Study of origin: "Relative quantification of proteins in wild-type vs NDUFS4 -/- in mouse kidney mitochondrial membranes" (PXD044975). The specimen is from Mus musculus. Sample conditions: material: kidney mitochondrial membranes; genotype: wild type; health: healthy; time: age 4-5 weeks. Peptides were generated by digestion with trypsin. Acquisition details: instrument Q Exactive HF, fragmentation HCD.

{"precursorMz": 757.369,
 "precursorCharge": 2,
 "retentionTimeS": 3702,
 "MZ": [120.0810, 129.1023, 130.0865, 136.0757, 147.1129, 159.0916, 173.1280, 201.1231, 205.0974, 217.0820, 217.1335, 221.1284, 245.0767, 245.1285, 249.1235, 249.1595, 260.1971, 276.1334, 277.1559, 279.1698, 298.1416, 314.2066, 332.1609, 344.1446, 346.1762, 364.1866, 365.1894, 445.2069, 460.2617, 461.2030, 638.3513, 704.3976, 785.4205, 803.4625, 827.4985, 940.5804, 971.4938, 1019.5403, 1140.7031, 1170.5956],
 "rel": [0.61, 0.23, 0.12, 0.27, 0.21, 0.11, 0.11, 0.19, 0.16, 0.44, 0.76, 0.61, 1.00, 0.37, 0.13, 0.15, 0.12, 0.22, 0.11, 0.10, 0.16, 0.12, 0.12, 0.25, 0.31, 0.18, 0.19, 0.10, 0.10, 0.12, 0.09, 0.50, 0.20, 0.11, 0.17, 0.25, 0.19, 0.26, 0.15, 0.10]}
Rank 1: DEVAQWFTNYLK (prob. 0.99)
Chemical formula: C71H100N16O21; Bond coverage: 7 of 11; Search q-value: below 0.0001; Species: Mus musculus; Cleavage: one end was not made by the enzyme
Fragment annotation:
- 120.0810: imm(F)
- 129.1023: y1-18
- 130.0865: y1-17
- 136.0757: imm(Y)
- 147.1129: y1
- 159.0916: imm(W)
- 217.0820: a2
- 245.0767: b2
- 260.1971: y2
- 344.1446: b3
- 638.3513: y5
- 785.4205: y6
- 971.4938: y7
- 1170.5956: y9